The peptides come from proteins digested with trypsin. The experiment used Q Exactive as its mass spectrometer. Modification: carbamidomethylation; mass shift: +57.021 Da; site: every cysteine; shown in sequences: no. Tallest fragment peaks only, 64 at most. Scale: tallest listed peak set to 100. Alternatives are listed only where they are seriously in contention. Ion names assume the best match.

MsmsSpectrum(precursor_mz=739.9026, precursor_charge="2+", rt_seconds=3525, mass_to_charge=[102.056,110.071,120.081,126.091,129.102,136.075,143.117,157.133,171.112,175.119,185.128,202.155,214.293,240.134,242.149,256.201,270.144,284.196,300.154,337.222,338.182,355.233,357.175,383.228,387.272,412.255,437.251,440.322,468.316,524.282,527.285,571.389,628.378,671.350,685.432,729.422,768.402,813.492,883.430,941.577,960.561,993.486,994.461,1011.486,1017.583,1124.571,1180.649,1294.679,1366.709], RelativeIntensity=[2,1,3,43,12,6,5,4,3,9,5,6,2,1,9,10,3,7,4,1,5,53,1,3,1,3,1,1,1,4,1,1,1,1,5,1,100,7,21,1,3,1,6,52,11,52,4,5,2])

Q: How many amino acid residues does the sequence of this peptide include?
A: 12 residues long.

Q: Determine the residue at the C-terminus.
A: R, arginine.

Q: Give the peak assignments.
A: 175.119 -> y1 +R, 338.182 -> y2 +Y, 437.251 -> y3 +V, 524.282 -> y4 +S, 671.350 -> y5 +F, 768.402 -> y6 +P, 883.430 -> y7 +D, 1011.486 -> y8 +Q, 1124.571 -> y9 +L, 1294.679 -> y10 +K(+42.01), 185.128 -> b2 +LA, 355.233 -> b3 +K(+42.01), 468.316 -> b4 +L, 993.486 -> y8-H2O, 994.461 -> y8-NH3, 337.222 -> b3-H2O, 157.133 -> a2, 440.322 -> a4, 242.149 -> internal-AK(+42.01), 256.201 -> internal-K(+42.01)L-CO, 284.196 -> internal-K(+42.01)L, 357.175 -> internal-LQD, 412.255 -> internal-K(+42.01)LQ, 527.285 -> internal-K(+42.01)LQD, 120.081 -> immonium F, 126.091 -> immonium K(ac)-NH3, 136.075 -> immonium Y, 143.117 -> immonium K(ac)

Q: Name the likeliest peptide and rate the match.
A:
1. LAK(+42.01)LQDPFSVYR, very strong
Further peaks fit a co-eluting peptide: LGEYGFQNAILVR [z=2] - 171.112 -> b2, 300.154 -> b3, 387.272 -> y3, 571.389 -> y5, 685.432 -> y6, 813.492 -> y7, 960.561 -> y8, 1017.583 -> y9, 1180.649 -> y10, 1366.709 -> y12